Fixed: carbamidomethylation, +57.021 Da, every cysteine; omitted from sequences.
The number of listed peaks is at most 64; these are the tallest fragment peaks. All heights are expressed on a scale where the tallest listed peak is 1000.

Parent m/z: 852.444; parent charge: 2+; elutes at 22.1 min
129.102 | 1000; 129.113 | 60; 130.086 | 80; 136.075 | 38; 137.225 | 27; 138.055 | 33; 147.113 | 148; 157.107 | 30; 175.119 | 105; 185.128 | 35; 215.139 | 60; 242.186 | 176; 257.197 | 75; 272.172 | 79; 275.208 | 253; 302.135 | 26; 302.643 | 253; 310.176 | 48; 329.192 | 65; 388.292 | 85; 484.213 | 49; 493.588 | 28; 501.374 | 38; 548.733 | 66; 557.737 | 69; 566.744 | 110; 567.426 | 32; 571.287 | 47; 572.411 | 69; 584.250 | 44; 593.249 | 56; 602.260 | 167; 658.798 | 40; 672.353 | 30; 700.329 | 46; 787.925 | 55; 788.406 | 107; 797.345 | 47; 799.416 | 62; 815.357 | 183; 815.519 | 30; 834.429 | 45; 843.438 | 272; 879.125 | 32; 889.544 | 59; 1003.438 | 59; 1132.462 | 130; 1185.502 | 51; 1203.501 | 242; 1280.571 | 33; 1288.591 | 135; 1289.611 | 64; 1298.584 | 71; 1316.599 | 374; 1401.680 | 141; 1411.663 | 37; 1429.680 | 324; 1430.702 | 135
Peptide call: ELGRDEDSTEALLKK - very strong, 99%
Modified residues: none
Elemental formula: C71H122N20O28
Intensity explained: 75%
Protein: Spectrin alpha actinin (EmuJ_000151600, A0A087VZH0)
Position in protein: 933-947
Stretches of unproven order: L2-D5, S8-T9
Annotation:
m/z 129.102: y1-18
m/z 129.113: Imm-R
m/z 130.086: y1-17
m/z 147.113: y1
m/z 185.128: int(AL)
m/z 215.139: a2
m/z 242.186: int(LK)
m/z 257.197: y2-18
m/z 275.208: y2
m/z 302.135: int(TEA)
m/z 388.292: y3
m/z 501.374: y4
m/z 557.737: b10-18^2+
m/z 566.744: b10^2+
m/z 571.287: b5
m/z 572.411: y5
m/z 593.249: b11-18^2+
m/z 602.260: b11^2+
m/z 658.798: b12^2+
m/z 700.329: b6
m/z 787.925: y14^2+
m/z 797.345: b7-18
m/z 815.357: b7
m/z 843.438: prec-18^2+
m/z 889.544: y8
m/z 1003.438: b9
m/z 1132.462: b10
m/z 1185.502: b11-18
m/z 1203.501: b11
m/z 1298.584: b12-18
m/z 1316.599: b12
m/z 1401.680: a13
m/z 1411.663: b13-18
m/z 1429.680: b13

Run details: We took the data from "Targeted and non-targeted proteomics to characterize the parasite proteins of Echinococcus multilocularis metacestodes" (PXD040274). Organism(s): Echinococcus multilocularis. Protein cleavage by trypsin. Fragmentation technique: HCD.